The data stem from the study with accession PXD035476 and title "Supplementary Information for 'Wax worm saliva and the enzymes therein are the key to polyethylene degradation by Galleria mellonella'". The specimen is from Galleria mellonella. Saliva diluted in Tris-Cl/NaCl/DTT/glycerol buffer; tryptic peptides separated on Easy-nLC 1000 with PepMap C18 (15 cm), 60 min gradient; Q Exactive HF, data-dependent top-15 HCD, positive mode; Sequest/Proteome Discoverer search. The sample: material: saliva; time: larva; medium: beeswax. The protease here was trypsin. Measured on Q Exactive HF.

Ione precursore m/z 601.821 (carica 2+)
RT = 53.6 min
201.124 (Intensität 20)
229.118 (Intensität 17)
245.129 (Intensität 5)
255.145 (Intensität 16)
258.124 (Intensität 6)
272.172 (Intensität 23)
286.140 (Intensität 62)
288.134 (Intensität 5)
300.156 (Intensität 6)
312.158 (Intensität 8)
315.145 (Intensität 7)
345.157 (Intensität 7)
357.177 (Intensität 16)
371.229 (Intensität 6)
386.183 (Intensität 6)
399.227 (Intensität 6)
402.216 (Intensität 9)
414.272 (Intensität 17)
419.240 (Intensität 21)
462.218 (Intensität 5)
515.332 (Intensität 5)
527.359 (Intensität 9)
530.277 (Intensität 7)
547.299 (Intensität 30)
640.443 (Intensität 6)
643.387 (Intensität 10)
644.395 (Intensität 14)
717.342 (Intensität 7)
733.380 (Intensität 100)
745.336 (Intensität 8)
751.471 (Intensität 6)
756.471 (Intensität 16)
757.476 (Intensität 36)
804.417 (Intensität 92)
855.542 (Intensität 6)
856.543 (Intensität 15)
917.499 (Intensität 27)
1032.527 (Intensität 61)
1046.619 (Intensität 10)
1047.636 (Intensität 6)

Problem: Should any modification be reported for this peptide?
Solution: Nope.

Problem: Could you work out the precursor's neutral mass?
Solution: Applying (m/z − 1.00728) × 2 yields 1201.627 Da.

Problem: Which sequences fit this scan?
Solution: GIDLAWQFPR, probability 99%

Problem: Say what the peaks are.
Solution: 733.380: y5, 804.417: y6, 286.140: b3, 1032.527: y8, 547.299: y4, 917.499: y7, 272.172: y2, 419.240: y3, 201.124: int(ID-28), 229.118: int(ID), 255.145: y2-17, 402.216: y3-17, 530.277: y4-17, 315.145: int(WQ), 258.124: int(AW), 386.183: int(AWQ), 300.156: int(DLA), 371.229: a4, 399.227: b4, 245.129: int(FP)

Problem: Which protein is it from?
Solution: Chitinase-like protein EN03 isoform X1 (LOC113519442, A0A6J1X3D8), residues 153 to 162 (shared; other genes: 1).

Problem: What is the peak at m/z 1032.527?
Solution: Ion y8 is the peak at m/z 1032.527: the last 8 residues (DLAWQFPR), charge 1+.

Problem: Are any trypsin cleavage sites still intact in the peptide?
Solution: Count: 0.